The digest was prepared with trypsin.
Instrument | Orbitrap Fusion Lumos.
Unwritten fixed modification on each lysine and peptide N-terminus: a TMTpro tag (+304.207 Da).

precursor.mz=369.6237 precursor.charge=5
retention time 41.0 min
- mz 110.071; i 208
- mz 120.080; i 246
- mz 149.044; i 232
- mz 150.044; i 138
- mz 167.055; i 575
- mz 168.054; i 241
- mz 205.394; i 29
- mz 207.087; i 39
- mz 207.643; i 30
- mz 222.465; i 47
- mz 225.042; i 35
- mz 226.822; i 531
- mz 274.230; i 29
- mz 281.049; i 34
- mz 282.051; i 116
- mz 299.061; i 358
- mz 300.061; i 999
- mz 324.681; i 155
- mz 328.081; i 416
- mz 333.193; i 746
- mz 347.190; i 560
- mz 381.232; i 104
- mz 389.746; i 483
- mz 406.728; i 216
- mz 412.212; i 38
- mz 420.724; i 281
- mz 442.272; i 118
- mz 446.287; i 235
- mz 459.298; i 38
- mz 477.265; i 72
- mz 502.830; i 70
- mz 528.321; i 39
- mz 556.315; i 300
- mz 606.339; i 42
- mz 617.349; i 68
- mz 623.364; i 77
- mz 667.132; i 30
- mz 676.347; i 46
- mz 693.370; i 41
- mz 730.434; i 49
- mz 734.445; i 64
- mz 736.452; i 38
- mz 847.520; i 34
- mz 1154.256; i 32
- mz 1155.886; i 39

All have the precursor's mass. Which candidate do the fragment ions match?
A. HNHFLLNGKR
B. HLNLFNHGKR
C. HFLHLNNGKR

Candidate A.

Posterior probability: 0.99
Explained peaks: 389.746 y4(2+), 446.287 y5(2+), 502.830 y6(2+), 442.272 b1, 556.315 b2, 693.370 b3, 347.190 b3(2+), 420.724 b4(2+), 477.265 b5(2+), 381.232 y4-NH3(2+), 676.347 b3-NH3, 412.212 b4-NH3(2+), 528.321 a2, 110.071 imm(H), 120.080 imm(F)